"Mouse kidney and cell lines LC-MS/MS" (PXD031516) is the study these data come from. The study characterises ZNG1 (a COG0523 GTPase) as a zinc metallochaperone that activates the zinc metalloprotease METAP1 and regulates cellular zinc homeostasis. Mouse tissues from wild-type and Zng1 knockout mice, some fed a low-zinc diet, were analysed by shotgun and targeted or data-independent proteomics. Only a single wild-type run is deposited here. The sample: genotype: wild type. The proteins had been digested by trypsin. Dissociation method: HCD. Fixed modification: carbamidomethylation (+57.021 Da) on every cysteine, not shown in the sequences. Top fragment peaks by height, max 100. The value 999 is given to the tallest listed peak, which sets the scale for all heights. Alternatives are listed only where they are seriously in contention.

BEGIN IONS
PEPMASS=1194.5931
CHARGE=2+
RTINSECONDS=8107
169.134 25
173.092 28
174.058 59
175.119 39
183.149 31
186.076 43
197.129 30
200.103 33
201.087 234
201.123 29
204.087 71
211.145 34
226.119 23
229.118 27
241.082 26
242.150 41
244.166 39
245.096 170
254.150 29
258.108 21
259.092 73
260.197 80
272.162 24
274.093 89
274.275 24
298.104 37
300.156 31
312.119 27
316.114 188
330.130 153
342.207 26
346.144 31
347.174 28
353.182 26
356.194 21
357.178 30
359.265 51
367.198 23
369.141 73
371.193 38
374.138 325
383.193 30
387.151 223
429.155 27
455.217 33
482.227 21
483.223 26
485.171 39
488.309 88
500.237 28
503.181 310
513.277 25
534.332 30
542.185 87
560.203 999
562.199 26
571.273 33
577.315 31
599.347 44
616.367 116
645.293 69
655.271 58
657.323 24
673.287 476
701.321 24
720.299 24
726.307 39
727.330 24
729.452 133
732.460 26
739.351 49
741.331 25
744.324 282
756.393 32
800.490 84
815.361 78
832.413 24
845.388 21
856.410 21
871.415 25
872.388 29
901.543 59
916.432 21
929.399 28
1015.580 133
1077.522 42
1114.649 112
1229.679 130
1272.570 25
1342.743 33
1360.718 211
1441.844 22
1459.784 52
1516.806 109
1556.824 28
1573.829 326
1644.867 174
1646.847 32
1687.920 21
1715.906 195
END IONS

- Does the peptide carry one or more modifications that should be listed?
  Yes. The peptide carries the following: acetylation on the N-terminus.

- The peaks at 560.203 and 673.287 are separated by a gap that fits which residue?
  A residue mass of 113.084, that of leucine or isoleucine (L/I), matches the observed gap of 113.084.

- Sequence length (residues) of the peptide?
  Peptide length = 23 residues.

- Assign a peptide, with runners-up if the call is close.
  (+42.01)-MAEEGIAAGGVMDVNTALQEVLK, 99%

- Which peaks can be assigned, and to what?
  - 173.092: internal TA
- 174.058: b1
- 200.103: internal AAG
- 201.087: internal AE
- 201.123: internal EV-28
- 229.118: internal EV
- 241.082: internal EE-18
- 242.150: internal LQ
- 245.096: b2
- 258.108: internal QE
- 259.092: internal EE
- 260.197: y2
- 298.104: internal EEG-18
- 300.156: internal EGI
- 312.119: internal AEE-18
- 316.114: internal EEG
- 330.130: internal AEE
- 346.144: a3
- 353.182: internal LQE-18
- 357.178: internal QEV
- 359.265: y3
- 371.193: internal LQE
- 374.138: b3
- 387.151: internal AEEG
- 485.171: b4-18
- 488.309: y4
- 503.181: b4
- 560.203: b5
- 599.347: y5-17
- 616.367: y5
- 645.293: a6
- 655.271: b6-18
- 673.287: b6
- 726.307: b7-18
- 729.452: y6
- 744.324: b7
- 800.490: y7
- 815.361: b8
- 872.388: b9
- 901.543: y8
- 929.399: b10
- 1015.580: y9
- 1114.649: y10
- 1229.679: y11
- 1360.718: y12
- 1459.784: y13
- 1516.806: y14
- 1573.829: y15
- 1644.867: y16
- 1715.906: y17

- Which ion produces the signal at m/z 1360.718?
  The annotation at m/z 1360.718 is y12, which stands for the last 12 residues (MDVNTALQEVLK), charge 1+.